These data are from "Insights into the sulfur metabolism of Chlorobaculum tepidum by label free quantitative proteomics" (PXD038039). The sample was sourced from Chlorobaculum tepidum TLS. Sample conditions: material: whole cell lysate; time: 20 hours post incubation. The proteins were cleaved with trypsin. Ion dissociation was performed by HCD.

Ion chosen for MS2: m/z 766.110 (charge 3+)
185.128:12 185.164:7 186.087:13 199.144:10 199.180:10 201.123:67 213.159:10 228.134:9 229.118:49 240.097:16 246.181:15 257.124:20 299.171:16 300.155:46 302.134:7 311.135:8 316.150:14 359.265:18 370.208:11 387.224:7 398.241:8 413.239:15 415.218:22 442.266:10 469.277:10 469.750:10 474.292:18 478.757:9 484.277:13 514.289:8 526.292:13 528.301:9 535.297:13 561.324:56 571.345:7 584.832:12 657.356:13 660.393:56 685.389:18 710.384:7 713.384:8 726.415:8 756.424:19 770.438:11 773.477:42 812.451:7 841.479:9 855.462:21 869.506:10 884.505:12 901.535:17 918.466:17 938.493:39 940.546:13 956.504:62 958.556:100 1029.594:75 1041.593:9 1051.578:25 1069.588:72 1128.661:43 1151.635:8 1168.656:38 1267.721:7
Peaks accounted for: 246.181 y2 +VK | 359.265 y3 +L | 474.292 y4 +D | 561.324 y5 +S | 660.393 y6 +V | 773.477 y7 +L | 901.535 y8 +Q | 958.556 y9 +G | 1029.594 y10 +A | 1128.661 y11 +V | 229.118 b2 +DI | 300.155 b3 +A | 413.239 b4 +L | 484.277 b5 +A | 726.415 b7 +NK | 855.462 b8 +E | 956.504 b9 +T | 478.757 b9^2 | 1069.588 b10 +L | 535.297 b10^2 | 1168.656 b11 +V | 584.832 b11^2 | 1267.721 b12 +V | 884.505 y8-NH3 | 442.266 y8-H2O^2 | 940.546 y9-H2O | 938.493 b9-H2O | 469.750 b9-H2O^2 | 1051.578 b10-H2O | 526.292 b10-H2O^2 | 1151.635 b11-NH3 | 201.123 a2 | 1041.593 a10 | 185.128 int IA | 185.164 int LV-CO | 186.087 int AN | 199.144 int VV | 213.159 int LV | 228.134 int VAG | 257.124 int AGQ | 299.171 int LAN | 302.134 int VSD | 316.150 int SDL | 370.208 int ALAN | 398.241 int GQLV | 415.218 int LVSD
Possible sequences:
  DIALANKETLVVAGQLVSDLVK (99%)
Modified residues: none; Elemental formula: C102H178N26O33; Calculated monoisotopic mass: 2295.3050 Da; Protein's organism: Chlorobaculum tepidum; Precursor neutral mass: 2295.308 Da; Stretches of unproven order: D1-I2, N6-K7, V21-K22